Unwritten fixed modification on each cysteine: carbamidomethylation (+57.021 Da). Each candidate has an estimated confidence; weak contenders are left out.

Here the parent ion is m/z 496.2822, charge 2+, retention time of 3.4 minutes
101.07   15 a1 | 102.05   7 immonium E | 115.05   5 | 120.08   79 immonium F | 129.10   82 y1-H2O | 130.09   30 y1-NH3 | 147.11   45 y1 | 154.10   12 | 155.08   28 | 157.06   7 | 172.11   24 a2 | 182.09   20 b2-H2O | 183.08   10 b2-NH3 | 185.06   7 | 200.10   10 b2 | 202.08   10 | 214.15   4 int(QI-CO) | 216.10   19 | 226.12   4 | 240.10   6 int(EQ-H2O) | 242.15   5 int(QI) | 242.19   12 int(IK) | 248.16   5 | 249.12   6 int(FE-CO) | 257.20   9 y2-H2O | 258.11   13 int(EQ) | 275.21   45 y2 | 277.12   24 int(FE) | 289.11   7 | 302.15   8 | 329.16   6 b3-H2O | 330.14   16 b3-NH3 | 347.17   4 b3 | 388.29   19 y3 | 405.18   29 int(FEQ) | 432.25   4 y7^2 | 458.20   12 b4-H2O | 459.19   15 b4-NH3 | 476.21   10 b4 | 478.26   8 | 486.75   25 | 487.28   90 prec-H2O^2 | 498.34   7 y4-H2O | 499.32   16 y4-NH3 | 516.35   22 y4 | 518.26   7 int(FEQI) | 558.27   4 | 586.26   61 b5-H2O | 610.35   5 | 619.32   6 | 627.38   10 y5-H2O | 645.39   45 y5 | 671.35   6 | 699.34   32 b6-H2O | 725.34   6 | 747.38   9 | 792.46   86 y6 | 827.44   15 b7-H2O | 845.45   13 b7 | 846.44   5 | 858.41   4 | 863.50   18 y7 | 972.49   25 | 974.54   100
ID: QAFEQIKK [99%]
Chemical formula: C45H74N12O13; Calculated mass: 990.5498 Da; Precursor mass error: +0.0 ppm; Bonds covered: 7 of 7; Measured neutral mass: 990.550 Da; Order not shown by the fragments: none

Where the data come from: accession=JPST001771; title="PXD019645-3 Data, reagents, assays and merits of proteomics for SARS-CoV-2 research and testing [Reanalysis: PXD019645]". The sample: material: cells. The digesting enzyme was trypsin. Note that the instrument was Orbitrap Fusion Lumos.